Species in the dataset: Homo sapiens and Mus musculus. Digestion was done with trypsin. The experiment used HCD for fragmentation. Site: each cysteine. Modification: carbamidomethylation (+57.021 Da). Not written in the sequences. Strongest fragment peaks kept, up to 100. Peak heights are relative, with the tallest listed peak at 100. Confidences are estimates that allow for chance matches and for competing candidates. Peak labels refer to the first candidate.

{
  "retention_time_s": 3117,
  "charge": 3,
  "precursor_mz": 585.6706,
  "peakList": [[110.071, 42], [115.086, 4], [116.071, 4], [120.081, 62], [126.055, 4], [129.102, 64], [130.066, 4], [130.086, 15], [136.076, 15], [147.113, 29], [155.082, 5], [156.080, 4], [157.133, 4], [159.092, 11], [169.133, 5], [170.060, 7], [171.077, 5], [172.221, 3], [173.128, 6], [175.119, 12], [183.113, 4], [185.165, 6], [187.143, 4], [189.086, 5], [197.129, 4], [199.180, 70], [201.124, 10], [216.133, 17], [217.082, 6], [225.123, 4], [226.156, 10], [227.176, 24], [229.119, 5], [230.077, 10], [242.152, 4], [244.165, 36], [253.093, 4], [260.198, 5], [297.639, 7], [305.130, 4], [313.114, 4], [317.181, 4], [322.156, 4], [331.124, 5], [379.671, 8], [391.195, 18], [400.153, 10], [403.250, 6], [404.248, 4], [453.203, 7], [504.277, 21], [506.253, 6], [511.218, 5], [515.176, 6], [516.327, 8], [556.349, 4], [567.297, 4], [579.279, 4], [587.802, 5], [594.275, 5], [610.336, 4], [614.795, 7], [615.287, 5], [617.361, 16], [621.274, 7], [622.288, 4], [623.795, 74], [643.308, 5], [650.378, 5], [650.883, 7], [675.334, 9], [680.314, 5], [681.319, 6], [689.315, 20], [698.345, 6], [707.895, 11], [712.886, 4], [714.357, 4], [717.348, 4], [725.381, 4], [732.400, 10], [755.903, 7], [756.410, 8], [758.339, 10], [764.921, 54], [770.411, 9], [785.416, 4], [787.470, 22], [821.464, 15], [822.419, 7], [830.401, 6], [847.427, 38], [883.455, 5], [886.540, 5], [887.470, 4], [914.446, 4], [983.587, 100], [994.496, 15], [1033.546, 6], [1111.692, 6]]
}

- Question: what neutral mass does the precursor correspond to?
  Using (m/z − 1.00728) × 3, the mass is 1753.990 Da.

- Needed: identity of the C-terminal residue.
  Arginine, R.

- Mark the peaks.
  y9 (983.587); a2 (199.180); y14++ (764.921); b2 (227.176); y7 (787.470); y4 (504.277); y3 (391.195); y5 (617.361); y15++ (821.464); y1 (175.119); y13++ (707.895); y14-NH3++ (756.410); y12++ iso1 (650.883); y10 (1111.692); y8 (886.540); internal-NDT (331.124); y12++ (650.378); internal-TSK (317.181); y10++ (556.349); internal-NDT-H2O (313.114)

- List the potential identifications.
  LLNDTSKPVGLLLSER [firm]